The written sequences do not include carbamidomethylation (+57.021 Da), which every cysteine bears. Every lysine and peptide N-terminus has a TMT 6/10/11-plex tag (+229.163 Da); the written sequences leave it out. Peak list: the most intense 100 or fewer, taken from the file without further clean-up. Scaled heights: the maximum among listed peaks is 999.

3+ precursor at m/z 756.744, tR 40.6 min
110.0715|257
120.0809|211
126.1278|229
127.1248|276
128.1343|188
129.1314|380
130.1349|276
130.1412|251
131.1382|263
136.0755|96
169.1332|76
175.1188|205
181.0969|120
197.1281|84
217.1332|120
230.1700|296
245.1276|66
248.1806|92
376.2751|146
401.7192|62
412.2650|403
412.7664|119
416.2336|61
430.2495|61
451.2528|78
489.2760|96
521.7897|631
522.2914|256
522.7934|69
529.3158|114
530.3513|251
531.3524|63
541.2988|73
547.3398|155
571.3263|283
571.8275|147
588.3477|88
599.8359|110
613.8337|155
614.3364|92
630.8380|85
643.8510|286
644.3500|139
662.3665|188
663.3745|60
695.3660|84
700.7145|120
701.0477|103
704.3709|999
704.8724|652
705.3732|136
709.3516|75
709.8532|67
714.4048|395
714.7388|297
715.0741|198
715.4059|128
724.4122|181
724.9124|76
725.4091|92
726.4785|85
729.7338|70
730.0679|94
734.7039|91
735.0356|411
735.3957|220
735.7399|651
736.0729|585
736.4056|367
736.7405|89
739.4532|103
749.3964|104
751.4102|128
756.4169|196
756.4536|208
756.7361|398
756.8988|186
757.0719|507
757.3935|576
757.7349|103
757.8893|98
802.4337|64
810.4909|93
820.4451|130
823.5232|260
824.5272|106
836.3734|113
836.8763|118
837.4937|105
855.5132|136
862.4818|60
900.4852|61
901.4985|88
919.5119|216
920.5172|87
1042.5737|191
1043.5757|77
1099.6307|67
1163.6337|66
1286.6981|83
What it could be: {"ADLEIEFM(ox)NHPPVPGK": "99%"}
PTMs: oxidation on M8
Matched intensity: 27%
Bonds covered: 6 of 15
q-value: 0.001
Protein match: DUF4198 domain-containing protein (DQK91_18590, A0A6P1ZCS2)
Species: Oceanidesulfovibrio marinus
Precursor neutral mass: 2267.210 Da
Cleavage: one end was not made by the enzyme
Peak labels:
110.0715	imm(H)
120.0809	imm(F)
126.1278	reporter ion
127.1248	reporter ion
128.1343	reporter ion
129.1314	reporter ion
130.1349	reporter ion
130.1412	reporter ion
131.1382	reporter ion
230.1700	intact tag
376.2751	y1
412.2650	y6^2
412.7664	y6^2+i
416.2336	b2
529.3158	b3
530.3513	y3
531.3524	y3+i
756.7361	prec^3
757.0719	prec^3+i
823.5232	y6
824.5272	y6+i
900.4852	b6

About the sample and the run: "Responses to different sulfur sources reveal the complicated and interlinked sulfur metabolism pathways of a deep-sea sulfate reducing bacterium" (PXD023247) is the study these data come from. Sample organism: Oceanidesulfovibrio marinus. Sample details: run type: fraction series; strain: CS1; material: cells. Enzymatic digestion was performed using trypsin. The mass spectrometer used was Q Exactive Plus, with HCD as the fragmentation method.